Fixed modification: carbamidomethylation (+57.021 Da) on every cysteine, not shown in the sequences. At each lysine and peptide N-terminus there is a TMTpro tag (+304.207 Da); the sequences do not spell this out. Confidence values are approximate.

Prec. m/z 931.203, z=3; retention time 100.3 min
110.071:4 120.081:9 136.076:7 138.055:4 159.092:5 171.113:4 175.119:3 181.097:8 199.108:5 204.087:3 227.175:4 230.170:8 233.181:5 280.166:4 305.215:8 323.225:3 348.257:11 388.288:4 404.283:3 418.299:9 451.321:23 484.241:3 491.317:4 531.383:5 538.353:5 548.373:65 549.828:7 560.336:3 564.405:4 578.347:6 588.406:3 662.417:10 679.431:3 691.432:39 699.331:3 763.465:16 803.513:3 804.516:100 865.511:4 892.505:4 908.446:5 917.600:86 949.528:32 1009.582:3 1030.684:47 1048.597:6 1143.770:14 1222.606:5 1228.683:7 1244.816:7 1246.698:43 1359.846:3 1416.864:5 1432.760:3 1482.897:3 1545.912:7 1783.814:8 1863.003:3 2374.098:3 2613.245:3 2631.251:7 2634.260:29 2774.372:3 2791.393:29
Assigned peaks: y1 at 451.321; y2 at 548.373; y3 at 662.417; y4 at 763.465; y5 at 892.505; y6 at 949.528; y7 at 1048.597; y9 at 1246.698; y11 at 1432.760; b2 at 491.317; b3 at 578.347; b4 at 691.432; b5 at 804.516; b6 at 917.600; b7 at 1030.684; b8 at 1143.770; b9 at 1244.816; b10 at 1359.846; b11 at 1416.864; b12 at 1545.912; y9-H2O at 1228.683; b3-H2O at 560.336; int. PT-CO at 171.113; int. PT-H2O at 181.097; int. PT at 199.108; int. LI at 227.175; int. PTVGE at 484.241; tag ion at 305.215
Best match: SVSLIILLTDGEPTVGETNPK
Confidence: 98%
Also possible: n/a
Elemental formula: C112[13C]14H213N25[15N]4O40; Monoisotopic mass: 2790.5876 Da; Share of listed intensity explained: 72%; Bond coverage: 18 of 20; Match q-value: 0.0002; Taxon: Rattus norvegicus; Neutral mass: 2790.587 Da; Stretches of unproven order: S1-V2, P13-T14

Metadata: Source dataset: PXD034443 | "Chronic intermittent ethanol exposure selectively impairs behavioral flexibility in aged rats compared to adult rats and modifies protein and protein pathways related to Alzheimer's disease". Sample from Rattus norvegicus. Proteins were proteolysed with trypsin. Instrument = Q Exactive HF.